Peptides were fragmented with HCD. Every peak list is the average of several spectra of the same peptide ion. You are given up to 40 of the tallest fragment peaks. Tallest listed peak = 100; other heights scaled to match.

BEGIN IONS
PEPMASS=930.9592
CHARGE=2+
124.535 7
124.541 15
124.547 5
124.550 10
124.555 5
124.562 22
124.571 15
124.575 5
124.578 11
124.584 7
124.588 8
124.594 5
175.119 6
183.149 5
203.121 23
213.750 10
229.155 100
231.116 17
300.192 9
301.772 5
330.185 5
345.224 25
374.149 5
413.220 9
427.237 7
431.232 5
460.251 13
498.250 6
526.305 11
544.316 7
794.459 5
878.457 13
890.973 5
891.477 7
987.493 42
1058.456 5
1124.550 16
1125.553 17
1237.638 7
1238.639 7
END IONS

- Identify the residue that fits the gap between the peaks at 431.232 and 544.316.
  Peak-to-peak difference 113.084; matches leucine or isoleucine (L/I), residue mass 113.084.

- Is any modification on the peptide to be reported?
  Yes, this peptide has phosphorylation on H7.

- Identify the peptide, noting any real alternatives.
  MVVTLIH(+79.97)PIAMDDGLR
Match probability: 99%
Also possible: nothing close

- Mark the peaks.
  175.119	y1
345.224	y3
460.251	y4
987.493	y9
231.116	b2
330.185	b3
431.232	b4
544.316	b5
413.220	b4-H2O
526.305	b5-H2O
203.121	a2
300.192	internal VVT

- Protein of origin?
  Elongation factor Tu 2 (tufB, P0CE48), residues 359 to 374; it is shared, with other genes numbering 1.

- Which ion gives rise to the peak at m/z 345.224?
  That peak, m/z 345.224, is y3: the last 3 residues (GLR), charge 1+.

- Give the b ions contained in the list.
  b2, b3, b4 and b5.